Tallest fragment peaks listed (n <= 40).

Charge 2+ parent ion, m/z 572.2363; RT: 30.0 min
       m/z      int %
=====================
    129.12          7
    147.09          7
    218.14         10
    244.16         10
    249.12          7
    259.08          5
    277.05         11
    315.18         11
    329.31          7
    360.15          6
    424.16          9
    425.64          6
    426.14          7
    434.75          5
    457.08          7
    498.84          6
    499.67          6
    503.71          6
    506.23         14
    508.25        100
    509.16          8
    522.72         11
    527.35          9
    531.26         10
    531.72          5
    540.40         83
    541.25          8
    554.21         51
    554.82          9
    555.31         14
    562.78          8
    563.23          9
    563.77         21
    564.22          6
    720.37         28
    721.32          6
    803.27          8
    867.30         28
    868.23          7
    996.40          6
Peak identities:
720.37  y7
867.30  y8
277.05  b2
218.14  y2
424.16  b3
563.23  parent-H2O(2+)
249.12  a2
147.09  y1
329.31  y3-NH3
868.23  y8 13C
129.12  y1-H2O
721.32  y7 13C
498.84  y9(2+)
996.40  y9
259.08  b2-H2O
Candidate: M[+15.9949]EM[+15.9949]GSTEQAK
Est. probability: 99%
Elemental formula: C43H74N12O20S2
Monoisotopic mass: 1142.4584 Da
Precursor error: -0.3 ppm
Bond coverage: 5 of 9
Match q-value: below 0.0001
From protein: Chromosome alignment-maintaining phosphoprotein 1 (Champ1, Q8K327)
Protein positions: 661-670
Taxon: Mus musculus

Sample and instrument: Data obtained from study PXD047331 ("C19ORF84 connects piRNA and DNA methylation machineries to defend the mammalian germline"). Taxon: Mus musculus. Protease: trypsin. These are HCD spectra acquired on Orbitrap Fusion Lumos. Low-resolution MS/MS; allow 0.5 m/z on fragment masses.